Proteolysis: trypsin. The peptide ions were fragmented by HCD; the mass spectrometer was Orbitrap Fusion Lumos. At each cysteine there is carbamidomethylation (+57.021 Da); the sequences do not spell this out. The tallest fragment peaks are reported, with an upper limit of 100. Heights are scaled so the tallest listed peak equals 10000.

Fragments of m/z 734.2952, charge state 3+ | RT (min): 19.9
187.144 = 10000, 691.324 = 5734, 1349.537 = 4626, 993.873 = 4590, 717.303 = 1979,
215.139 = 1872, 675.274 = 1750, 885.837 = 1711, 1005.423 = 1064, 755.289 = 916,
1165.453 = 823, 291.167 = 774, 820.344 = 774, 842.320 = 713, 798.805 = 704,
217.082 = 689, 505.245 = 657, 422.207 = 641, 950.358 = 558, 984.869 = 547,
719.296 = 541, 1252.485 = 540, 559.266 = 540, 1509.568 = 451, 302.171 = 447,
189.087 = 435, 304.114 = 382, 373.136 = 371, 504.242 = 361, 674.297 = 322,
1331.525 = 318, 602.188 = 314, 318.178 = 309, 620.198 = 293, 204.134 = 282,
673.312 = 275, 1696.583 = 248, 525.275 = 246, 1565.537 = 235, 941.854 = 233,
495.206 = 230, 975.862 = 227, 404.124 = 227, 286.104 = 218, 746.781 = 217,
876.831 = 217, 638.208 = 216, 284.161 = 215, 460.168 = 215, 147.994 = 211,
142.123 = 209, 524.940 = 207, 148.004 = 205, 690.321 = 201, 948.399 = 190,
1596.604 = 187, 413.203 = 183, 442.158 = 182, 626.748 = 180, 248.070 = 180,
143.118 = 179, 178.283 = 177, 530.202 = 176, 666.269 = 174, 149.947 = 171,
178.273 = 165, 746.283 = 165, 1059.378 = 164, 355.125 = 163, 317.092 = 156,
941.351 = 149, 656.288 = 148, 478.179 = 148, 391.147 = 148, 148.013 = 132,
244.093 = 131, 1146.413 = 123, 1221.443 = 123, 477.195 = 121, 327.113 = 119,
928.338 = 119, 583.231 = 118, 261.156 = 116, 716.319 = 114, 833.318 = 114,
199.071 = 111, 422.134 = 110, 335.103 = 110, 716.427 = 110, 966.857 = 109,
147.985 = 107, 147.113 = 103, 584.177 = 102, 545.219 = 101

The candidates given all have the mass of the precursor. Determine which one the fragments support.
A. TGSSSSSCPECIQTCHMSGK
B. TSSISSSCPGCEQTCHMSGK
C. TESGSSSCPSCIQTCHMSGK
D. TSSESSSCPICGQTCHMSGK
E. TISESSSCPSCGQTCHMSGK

E.

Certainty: firm, 99%
Ions assigned:
m/z 147.11: y1
m/z 204.13: y2
m/z 291.17: y3
m/z 422.21: y4
m/z 559.27: y5
m/z 719.30: y6
m/z 820.34: y7
m/z 948.40: y8
m/z 1005.42: y9
m/z 1165.45: y10
m/z 583.23: y10²⁺
m/z 1252.49: y11
m/z 626.75: y11²⁺
m/z 1349.54: y12
m/z 675.27: y12²⁺
m/z 1509.57: y13
m/z 755.29: y13²⁺
m/z 1596.60: y14
m/z 798.81: y14²⁺
m/z 842.32: y15²⁺
m/z 885.84: y16²⁺
m/z 950.36: y17²⁺
m/z 993.87: y18²⁺
m/z 215.14: b2
m/z 302.17: b3
m/z 1331.53: y12-H2O
m/z 666.27: y12-H2O²⁺
m/z 746.28: y13-H2O²⁺
m/z 746.78: y13-NH3²⁺
m/z 833.32: y15-H2O²⁺
m/z 876.83: y16-H2O²⁺
m/z 941.35: y17-H2O²⁺
m/z 941.85: y17-NH3²⁺
m/z 984.87: y18-H2O²⁺
m/z 284.16: b3-H2O
m/z 413.20: b4-H2O
m/z 674.30: b7-H2O
m/z 187.14: a2
m/z 189.09: internal-SE-CO
m/z 199.07: internal-SE-H2O
m/z 217.08: internal-SE
m/z 248.07: internal-SC
m/z 286.10: internal-SES-H2O
m/z 304.11: internal-SES
m/z 317.09: internal-SSC-H2O
m/z 335.10: internal-SSC
m/z 391.15: internal-SESS
m/z 422.13: internal-SSSC
m/z 530.20: internal-PSCGQ